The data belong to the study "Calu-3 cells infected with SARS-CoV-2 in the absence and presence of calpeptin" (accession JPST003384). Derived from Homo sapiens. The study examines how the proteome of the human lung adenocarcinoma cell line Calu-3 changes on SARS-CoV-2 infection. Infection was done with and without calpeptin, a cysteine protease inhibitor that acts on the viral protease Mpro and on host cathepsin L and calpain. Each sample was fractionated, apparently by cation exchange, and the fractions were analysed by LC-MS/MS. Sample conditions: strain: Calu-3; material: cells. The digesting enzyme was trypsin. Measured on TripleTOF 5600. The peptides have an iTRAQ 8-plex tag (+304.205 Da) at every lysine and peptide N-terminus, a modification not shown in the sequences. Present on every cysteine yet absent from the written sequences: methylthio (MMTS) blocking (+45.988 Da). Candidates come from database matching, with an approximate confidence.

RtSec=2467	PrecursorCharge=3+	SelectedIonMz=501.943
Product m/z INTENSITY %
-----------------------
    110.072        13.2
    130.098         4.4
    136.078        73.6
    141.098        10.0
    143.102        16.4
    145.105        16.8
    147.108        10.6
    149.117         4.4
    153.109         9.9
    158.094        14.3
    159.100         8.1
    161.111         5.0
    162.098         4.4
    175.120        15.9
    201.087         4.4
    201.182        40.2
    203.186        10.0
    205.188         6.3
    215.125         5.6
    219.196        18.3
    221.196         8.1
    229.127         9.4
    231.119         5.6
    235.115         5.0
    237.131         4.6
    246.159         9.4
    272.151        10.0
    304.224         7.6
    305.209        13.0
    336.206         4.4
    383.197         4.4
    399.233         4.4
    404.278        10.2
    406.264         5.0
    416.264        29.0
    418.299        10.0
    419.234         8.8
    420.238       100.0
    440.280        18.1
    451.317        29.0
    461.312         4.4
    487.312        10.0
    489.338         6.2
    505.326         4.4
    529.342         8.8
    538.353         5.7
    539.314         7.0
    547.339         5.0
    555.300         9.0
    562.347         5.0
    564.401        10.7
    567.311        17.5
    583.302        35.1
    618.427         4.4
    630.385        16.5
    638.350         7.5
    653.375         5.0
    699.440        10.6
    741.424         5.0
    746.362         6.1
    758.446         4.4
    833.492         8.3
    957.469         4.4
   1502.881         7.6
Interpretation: DYYQTLGLAR, probability 0.99
Modifications: only the fixed ones
Theoretical neutral mass: 1502.8036 Da
Share of listed intensity explained: 45%
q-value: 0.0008
Source protein: DnaJ homolog subfamily B member 1 (DNAJB1, P25685)
Location: 4-13
Organism: Homo sapiens
Neutral mass: 1502.807 Da
Peaks accounted for:
mz,ion
136.078,Imm-Y
158.094,y1-NH3
175.120,y1
229.127,y2-NH3
246.159,y2
305.209,whole tag
399.233,y4-NH3
416.264,y4
420.238,b1
529.342,y5
555.300,a2
583.302,b2
630.385,y6
741.424,y7-NH3
746.362,b3
758.446,y7
957.469,b5-H2O